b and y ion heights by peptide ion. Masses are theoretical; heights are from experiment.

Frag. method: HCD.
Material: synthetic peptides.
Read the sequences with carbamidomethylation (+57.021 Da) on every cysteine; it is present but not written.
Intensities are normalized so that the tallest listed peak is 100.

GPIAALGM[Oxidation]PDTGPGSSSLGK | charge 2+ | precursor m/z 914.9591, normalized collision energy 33
mz 147.113 i 8 assignment y1
mz 155.081 i 64 assignment b2
mz 204.134 i 24 assignment y2
mz 268.166 i 36 assignment b3
mz 317.218 i 10 assignment y3
mz 339.203 i 29 assignment b4
mz 404.250 i 10 assignment y4
mz 410.240 i 35 assignment b5
mz 491.282 i 9 assignment y5
mz 523.324 i 12 assignment b6
mz 551.772 i 7 assignment y12²⁺
mz 580.345 i 9 assignment b7
mz 635.336 i 15 assignment y7
mz 710.343 i 5 assignment y15²⁺
mz 727.381 i 16 assignment b8
mz 732.389 i 26 assignment y8
mz 789.410 i 30 assignment y9
mz 890.458 i 66 assignment y10
mz 1102.537 i 100 assignment y12
mz 1249.573 i 11 assignment y13
mz 1306.594 i 27 assignment y14
mz 1419.678 i 10 assignment y15
mz 1490.716 i 9 assignment y16

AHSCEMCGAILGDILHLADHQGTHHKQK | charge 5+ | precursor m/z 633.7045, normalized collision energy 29
mz 147.113 i 13 assignment y1
mz 209.103 i 7 assignment b2
mz 275.171 i 5 assignment y2
mz 293.108 i 6 assignment b5²⁺
mz 296.135 i 4 assignment b3
mz 339.196 i 2 assignment y5²⁺
mz 358.628 i 8 assignment b6²⁺
mz 403.266 i 6 assignment y3
mz 438.643 i 8 assignment b7²⁺
mz 456.166 i 6 assignment b4
mz 467.154 i 10 assignment b8²⁺
mz 482.260 i 3 assignment y8²⁺
mz 502.673 i 13 assignment b9²⁺
mz 512.931 i 4 assignment y13³⁺
mz 540.325 i 7 assignment y4
mz 550.625 i 4 assignment y14³⁺
mz 550.789 i 21 assignment y9²⁺
mz 585.209 i 47 assignment b5
mz 588.320 i 7 assignment y15³⁺
mz 608.302 i 4 assignment y10²⁺
mz 626.662 i 8 assignment y16³⁺
mz 643.821 i 12 assignment y11²⁺
mz 645.670 i 90 assignment y17³⁺
mz 677.384 i 10 assignment y5
mz 683.364 i 100 assignment y18³⁺
mz 700.363 i 14 assignment y12²⁺
mz 716.249 i 27 assignment b6
mz 721.059 i 34 assignment y19³⁺
mz 744.738 i 6 assignment y20³⁺
mz 763.745 i 22 assignment y21³⁺
mz 768.893 i 23 assignment y13²⁺
mz 817.089 i 5 assignment y22³⁺
mz 825.435 i 15 assignment y14²⁺
mz 835.453 i 13 assignment y7
mz 933.301 i 18 assignment b8
mz 939.490 i 4 assignment y16²⁺
mz 968.001 i 35 assignment y17²⁺
mz 1004.338 i 29 assignment b9
mz 1024.543 i 15 assignment y18²⁺
mz 1100.571 i 4 assignment y9
mz 1117.422 i 9 assignment b10

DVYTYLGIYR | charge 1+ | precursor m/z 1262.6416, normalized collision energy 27
mz 175.119 i 27 assignment y1
mz 338.182 i 4 assignment y2
mz 378.166 i 5 assignment b3
mz 479.214 i 11 assignment b4
mz 508.288 i 6 assignment y4
mz 621.372 i 5 assignment y5
mz 642.277 i 7 assignment b5
mz 755.361 i 10 assignment b6
mz 784.435 i 6 assignment y6
mz 812.383 i 23 assignment b7
mz 885.483 i 3 assignment y7
mz 925.467 i 11 assignment b8
mz 1048.546 i 5 assignment y8
mz 1088.530 i 4 assignment b9
mz 1147.615 i 100 assignment y9

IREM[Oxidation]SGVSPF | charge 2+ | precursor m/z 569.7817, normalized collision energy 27
mz 166.086 i 2 assignment y1
mz 263.139 i 100 assignment y2
mz 270.192 i 1 assignment b2
mz 345.666 i 1 assignment b6²⁺
mz 350.171 i 23 assignment y3
mz 395.200 i 1 assignment b7²⁺
mz 399.235 i 1 assignment b3
mz 438.716 i 4 assignment b8²⁺
mz 487.242 i 4 assignment b9²⁺
mz 546.270 i 1 assignment b4
mz 593.293 i 1 assignment y6
mz 633.302 i 1 assignment b5
mz 690.324 i 2 assignment b6
mz 789.392 i 27 assignment b7
mz 876.424 i 66 assignment b8
mz 1025.472 i 1 assignment y9